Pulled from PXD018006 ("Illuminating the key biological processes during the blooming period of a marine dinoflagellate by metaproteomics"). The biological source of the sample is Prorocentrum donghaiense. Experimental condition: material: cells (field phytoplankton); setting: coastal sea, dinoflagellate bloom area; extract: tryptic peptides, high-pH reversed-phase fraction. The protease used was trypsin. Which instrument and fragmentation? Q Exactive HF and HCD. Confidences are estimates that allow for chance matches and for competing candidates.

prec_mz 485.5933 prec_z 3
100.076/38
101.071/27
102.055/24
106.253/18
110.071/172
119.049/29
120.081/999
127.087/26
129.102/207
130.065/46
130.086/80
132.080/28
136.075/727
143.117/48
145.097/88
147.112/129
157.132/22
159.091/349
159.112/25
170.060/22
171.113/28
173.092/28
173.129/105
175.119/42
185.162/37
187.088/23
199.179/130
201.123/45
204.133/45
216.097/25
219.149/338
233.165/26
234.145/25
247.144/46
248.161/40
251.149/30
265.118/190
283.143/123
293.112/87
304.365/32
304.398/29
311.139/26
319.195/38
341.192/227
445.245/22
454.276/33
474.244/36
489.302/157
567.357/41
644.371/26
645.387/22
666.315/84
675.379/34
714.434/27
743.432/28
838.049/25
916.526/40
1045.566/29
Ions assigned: 102.055 (imm(E)) | 110.071 (imm(H)) | 120.081 (imm(F)) | 129.102 (y1-H2O) | 130.086 (y1-NH3) | 136.075 (imm(Y)) | 147.112 (y1) | 204.133 (y2) | 219.149 (a2) | 247.144 (b2) | 251.149 (internal LH) | 265.118 (internal YE-CO) | 283.143 (internal FY-CO) | 293.112 (internal YE) | 311.139 (internal FY) | 341.192 (y3) | 454.276 (y4) | 567.357 (y5) | 714.434 (y6) | 916.526 (y8) | 1045.566 (y9)
Peptide call: VFYETTFLLHGK [0.99]
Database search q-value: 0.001 | From protein: Ribosomal protein S6 (PCOR1329_LOCUS24903, A0ABN9S0B0) | Order not shown by the fragments: V1-F2